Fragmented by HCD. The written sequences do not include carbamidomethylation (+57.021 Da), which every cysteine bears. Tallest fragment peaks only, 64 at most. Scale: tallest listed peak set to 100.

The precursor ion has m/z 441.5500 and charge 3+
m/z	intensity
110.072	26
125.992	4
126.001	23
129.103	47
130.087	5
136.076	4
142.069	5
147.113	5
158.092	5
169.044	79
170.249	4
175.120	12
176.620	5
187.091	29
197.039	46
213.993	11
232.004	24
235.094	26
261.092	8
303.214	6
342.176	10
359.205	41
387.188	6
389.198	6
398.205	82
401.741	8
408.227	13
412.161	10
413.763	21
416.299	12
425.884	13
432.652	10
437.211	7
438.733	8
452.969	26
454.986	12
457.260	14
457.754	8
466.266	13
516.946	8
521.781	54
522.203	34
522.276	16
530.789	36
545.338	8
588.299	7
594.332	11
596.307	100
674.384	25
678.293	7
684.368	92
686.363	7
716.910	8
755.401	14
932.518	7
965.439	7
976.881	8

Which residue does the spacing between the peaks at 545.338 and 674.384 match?
The distance between the peaks is 129.046, which fits the residue mass of glutamate (E), 129.043.

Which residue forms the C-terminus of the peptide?
K (lysine).

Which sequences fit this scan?
MMEEKEEIRK - good

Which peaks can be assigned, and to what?
- 147.113: y1
- 303.214: y2
- 416.299: y3
- 545.338: y4
- 674.384: y5
- 401.741: y6^2+
- 466.266: y7^2+
- 530.789: y8^2+
- 596.307: y9^2+
- 129.103: y1-18
- 130.087: y1-17
- 457.260: y7-18^2+
- 457.754: y7-17^2+
- 521.781: y8-18^2+
- 522.276: y8-17^2+
- 235.094: a2
- 387.188: EEK internal

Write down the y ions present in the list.
y1, y2, y3, y4, y5, y6, y7, y8 and y9.

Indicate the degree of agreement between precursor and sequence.
Calc. m/z 441.5529, error -6.7 ppm.

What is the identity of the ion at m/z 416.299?
Identity of m/z 416.299: y3 - the last 3 residues (IRK), charge 1+.